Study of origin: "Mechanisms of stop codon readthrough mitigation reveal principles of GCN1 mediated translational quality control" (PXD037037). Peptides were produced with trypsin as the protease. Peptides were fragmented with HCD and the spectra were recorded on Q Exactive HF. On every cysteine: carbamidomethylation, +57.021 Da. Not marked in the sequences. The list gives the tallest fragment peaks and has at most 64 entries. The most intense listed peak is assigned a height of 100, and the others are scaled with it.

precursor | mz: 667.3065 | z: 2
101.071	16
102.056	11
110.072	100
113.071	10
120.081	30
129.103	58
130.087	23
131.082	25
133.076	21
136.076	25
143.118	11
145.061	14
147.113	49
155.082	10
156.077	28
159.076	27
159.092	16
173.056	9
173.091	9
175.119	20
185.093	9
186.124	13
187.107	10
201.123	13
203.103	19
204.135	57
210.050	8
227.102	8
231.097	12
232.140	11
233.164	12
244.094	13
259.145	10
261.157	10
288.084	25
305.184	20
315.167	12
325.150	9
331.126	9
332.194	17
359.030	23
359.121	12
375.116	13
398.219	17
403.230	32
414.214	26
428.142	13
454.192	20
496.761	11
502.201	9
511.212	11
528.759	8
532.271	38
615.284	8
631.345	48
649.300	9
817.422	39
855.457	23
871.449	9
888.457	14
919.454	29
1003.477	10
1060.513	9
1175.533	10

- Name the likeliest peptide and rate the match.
  ASN[Deamidated]GDAWVEAQGK, 99%

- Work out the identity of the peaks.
  101.071  imm Q
102.056  imm E
129.103  y1-H2O+
130.087  y1-NH3+
131.082  a2+
147.113  y1+
159.076  b2+
159.092  imm W
186.124  y2-H2O+
187.107  y2-NH3+
204.135  y2+
244.094  internal-GDA
288.084  internal-N[Deamidated]GD
315.167  y3-NH3+
331.126  b4+
332.194  y3+
359.121  internal-N[Deamidated]GDA
375.116  internal-SN[Deamidated]GD
403.230  y4+
428.142  b5-H2O+
532.271  y5+
631.345  y6+
817.422  y7+
888.457  y8+
1003.477  y9+
1060.513  y10+
1175.533  y11+

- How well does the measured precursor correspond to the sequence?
  m/z (calc) = 667.3046; error = +2.9 ppm.